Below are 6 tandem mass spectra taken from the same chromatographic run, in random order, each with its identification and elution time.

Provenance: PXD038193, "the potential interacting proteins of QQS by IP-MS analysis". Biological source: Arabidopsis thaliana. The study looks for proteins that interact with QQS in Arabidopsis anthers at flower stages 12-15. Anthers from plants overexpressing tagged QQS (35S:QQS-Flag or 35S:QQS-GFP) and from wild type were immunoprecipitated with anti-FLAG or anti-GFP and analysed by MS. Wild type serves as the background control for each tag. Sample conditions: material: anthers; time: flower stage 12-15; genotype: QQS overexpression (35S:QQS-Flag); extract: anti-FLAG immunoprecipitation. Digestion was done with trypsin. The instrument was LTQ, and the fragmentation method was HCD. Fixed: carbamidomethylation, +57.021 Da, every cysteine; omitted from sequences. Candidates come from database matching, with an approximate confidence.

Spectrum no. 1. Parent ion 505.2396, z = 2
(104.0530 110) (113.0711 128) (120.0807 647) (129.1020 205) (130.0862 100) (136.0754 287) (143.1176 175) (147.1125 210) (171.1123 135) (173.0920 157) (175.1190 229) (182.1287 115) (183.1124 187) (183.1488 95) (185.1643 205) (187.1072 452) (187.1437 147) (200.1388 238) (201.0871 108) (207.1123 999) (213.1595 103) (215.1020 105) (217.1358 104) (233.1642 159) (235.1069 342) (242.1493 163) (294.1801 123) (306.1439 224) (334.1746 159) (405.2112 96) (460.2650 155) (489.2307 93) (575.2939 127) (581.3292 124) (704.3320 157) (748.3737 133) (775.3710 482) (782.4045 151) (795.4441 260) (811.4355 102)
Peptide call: SFAEDWVR (near certain, 99%)
Matched peaks:
120.0807 imm(F)
173.0920 internal-AE-CO
175.1190 y1
201.0871 internal-AE
207.1123 a2
235.1069 b2
306.1439 b3
460.2650 y3
575.2939 y4
704.3320 y5
775.3710 y6
tR = 32.1 min

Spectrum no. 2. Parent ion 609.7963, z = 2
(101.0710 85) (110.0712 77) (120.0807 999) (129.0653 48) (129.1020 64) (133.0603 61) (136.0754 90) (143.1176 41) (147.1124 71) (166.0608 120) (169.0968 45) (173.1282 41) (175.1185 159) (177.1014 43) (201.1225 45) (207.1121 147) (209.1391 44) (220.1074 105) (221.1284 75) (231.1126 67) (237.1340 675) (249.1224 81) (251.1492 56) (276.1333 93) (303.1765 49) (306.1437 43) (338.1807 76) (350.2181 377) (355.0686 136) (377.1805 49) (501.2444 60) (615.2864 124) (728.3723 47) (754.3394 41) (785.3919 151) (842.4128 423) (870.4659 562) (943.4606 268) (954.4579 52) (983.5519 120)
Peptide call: AGFTGGLNYYR (near certain, 99%)
Matched peaks:
101.0710 a2
120.0807 imm(F)
129.0653 b2
136.0754 imm(Y)
175.1185 y1
221.1284 internal-FT-CO
231.1126 internal-FT-H2O
249.1224 internal-FT
276.1333 b3
306.1437 internal-GFT
338.1807 y2
377.1805 b4
501.2444 y3
615.2864 y4
728.3723 y5
785.3919 y6
842.4128 y7
943.4606 y8
tR = 30.6 min

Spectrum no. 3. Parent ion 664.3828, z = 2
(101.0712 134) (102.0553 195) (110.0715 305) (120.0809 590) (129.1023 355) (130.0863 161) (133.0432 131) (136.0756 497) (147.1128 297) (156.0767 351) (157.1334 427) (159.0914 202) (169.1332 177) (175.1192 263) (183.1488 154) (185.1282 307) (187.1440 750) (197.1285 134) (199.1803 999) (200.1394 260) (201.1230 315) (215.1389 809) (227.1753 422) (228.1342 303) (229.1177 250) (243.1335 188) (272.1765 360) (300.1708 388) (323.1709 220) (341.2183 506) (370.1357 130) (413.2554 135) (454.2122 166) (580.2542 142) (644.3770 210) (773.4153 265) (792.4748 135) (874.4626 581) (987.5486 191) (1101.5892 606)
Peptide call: IINLTELELNR (near certain, 99%)
Matched peaks:
102.0553 imm(E)
175.1192 y1
199.1803 a2
227.1753 b2
341.2183 b3
644.3770 y5
773.4153 y6
874.4626 y7
987.5486 y8
1101.5892 y9
tR = 48.7 min

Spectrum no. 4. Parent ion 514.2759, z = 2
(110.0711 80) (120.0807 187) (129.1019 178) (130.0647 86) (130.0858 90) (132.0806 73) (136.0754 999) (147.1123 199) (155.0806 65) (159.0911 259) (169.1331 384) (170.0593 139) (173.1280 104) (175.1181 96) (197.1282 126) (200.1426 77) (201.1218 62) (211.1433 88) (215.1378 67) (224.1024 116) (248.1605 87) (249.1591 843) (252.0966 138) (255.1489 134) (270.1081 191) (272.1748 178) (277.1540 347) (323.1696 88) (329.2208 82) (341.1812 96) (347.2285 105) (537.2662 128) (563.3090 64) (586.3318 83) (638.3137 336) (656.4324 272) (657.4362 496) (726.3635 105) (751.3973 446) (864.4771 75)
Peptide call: YLITGGFEK (near certain, 99%)
Matched peaks:
120.0807 imm(F)
129.1019 y1-H2O
130.0858 y1-NH3
136.0754 imm(Y)
147.1123 y1
197.1282 internal-IT-H2O
215.1378 internal-IT
249.1591 a2
277.1540 b2
537.2662 y5
638.3137 y6
751.3973 y7
864.4771 y8
tR = 29.9 min

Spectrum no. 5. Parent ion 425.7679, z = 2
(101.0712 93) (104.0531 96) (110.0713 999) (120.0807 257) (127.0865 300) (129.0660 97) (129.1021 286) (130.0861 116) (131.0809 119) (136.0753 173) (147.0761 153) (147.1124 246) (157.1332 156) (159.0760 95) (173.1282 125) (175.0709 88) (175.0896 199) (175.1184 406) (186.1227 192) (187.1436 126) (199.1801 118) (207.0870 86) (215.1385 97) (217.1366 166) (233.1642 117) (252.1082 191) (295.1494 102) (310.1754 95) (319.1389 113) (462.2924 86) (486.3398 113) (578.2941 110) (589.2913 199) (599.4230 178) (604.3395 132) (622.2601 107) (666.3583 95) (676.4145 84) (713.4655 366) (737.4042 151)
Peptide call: HNIVVIR (near certain, 99%)
Matched peaks:
110.0713 imm(H)
175.1184 y1
252.1082 b2
486.3398 y4
599.4230 y5
676.4145 b6
713.4655 y6
tR = 14.1 min

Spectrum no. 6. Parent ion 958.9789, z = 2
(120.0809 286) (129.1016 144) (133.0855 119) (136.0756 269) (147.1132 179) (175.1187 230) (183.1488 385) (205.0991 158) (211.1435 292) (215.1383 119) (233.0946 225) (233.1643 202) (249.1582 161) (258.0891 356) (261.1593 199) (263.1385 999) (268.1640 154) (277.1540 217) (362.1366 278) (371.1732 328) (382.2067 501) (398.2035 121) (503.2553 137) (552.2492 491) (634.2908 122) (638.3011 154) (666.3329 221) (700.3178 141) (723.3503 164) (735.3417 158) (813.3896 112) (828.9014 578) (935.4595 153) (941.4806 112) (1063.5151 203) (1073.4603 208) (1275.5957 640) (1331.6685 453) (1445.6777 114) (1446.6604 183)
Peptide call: LFPLGNPDGASITMGSSPR (near certain, 99%)
Matched peaks:
120.0809 imm(F)
175.1187 y1
233.1643 a2
261.1593 b2
268.1640 internal-PLG
382.2067 internal-PLGN
503.2553 y5
634.2908 y6
638.3011 y13++
735.3417 y7
828.9014 y17++
935.4595 y9
1063.5151 y11
1275.5957 y13
1446.6604 y15
tR = 47.1 min